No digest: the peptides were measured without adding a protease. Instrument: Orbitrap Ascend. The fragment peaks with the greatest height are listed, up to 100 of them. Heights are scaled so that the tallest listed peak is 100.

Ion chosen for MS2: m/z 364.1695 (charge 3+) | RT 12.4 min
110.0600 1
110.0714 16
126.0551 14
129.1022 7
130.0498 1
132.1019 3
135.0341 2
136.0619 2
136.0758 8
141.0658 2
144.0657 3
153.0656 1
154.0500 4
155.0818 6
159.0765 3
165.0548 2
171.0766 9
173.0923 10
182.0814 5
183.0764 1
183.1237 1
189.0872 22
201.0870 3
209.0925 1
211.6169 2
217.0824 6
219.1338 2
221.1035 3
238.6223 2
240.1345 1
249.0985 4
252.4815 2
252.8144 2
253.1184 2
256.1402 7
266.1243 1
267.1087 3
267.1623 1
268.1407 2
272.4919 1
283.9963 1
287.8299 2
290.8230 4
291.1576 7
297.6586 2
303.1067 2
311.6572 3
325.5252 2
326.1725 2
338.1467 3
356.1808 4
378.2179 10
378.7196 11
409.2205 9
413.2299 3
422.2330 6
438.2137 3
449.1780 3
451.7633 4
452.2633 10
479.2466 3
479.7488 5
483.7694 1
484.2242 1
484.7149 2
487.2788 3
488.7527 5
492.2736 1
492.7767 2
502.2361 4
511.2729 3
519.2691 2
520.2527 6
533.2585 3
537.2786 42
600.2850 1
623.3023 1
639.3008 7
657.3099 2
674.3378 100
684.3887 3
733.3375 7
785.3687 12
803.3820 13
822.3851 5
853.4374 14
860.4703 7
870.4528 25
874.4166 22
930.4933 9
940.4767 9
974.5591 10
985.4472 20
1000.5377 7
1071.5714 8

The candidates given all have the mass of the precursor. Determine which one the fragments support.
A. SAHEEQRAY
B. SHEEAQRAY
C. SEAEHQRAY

Choose C, SEAEHQRAY.

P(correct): 99%
Interpreted peaks:
m/z 182.0814: y1
m/z 253.1184: y2
m/z 409.2205: y3
m/z 537.2786: y4
m/z 674.3378: y5
m/z 803.3820: y6
m/z 874.4166: y7
m/z 502.2361: y8++
m/z 217.0824: b2
m/z 519.2691: y4-H2O
m/z 520.2527: y4-NH3
m/z 657.3099: y5-NH3
m/z 785.3687: y6-H2O
m/z 985.4472: y8-H2O
m/z 189.0872: a2
m/z 173.0923: EA-CO internal
m/z 183.0764: EA-H2O internal
m/z 201.0870: EA internal
m/z 249.0985: EH-H2O internal
m/z 266.1243: HQ internal
m/z 267.1087: EH internal
m/z 338.1467: AEH internal
m/z 110.0714: imm H
m/z 136.0758: imm Y